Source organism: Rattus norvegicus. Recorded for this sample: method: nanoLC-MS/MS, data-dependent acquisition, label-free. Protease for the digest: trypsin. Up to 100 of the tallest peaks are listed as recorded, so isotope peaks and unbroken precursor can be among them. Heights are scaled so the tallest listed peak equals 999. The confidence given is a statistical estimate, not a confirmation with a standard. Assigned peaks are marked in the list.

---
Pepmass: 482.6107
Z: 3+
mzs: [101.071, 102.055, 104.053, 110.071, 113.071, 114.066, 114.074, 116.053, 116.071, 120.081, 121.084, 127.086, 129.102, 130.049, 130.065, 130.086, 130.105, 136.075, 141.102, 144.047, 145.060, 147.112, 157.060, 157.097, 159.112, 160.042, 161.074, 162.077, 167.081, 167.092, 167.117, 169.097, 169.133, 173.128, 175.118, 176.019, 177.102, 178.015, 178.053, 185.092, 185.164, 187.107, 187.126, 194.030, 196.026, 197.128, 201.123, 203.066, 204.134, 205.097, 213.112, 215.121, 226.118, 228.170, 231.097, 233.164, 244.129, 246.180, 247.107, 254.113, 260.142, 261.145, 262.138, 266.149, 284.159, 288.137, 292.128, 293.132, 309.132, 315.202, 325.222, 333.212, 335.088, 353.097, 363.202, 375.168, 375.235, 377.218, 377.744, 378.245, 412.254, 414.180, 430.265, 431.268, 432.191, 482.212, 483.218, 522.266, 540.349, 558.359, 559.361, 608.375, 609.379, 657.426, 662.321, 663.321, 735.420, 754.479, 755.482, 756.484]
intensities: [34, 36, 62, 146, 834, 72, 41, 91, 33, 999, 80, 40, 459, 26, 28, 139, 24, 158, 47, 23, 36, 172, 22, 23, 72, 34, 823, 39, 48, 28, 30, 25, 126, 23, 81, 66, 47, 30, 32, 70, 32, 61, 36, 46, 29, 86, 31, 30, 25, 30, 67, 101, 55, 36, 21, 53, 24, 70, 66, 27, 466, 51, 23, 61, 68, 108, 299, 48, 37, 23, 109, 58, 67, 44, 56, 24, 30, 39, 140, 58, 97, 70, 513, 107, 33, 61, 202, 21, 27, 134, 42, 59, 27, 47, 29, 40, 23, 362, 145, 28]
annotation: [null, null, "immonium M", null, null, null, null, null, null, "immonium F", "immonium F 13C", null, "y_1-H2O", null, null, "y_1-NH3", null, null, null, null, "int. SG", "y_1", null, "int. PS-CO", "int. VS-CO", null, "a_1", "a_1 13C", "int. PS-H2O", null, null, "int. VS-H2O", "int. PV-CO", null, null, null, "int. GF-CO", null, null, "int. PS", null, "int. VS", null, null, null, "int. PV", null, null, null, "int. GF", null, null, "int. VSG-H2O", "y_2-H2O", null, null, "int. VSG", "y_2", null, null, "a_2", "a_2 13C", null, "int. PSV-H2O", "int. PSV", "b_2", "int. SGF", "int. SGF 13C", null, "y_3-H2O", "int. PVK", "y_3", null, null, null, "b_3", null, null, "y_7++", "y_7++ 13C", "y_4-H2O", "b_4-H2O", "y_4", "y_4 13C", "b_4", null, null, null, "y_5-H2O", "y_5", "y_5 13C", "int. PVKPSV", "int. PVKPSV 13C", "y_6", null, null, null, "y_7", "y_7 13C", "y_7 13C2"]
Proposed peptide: [Carbamidomethyl]-MVSGFIPVKPSVK (0.70); another sequence or form (0.30)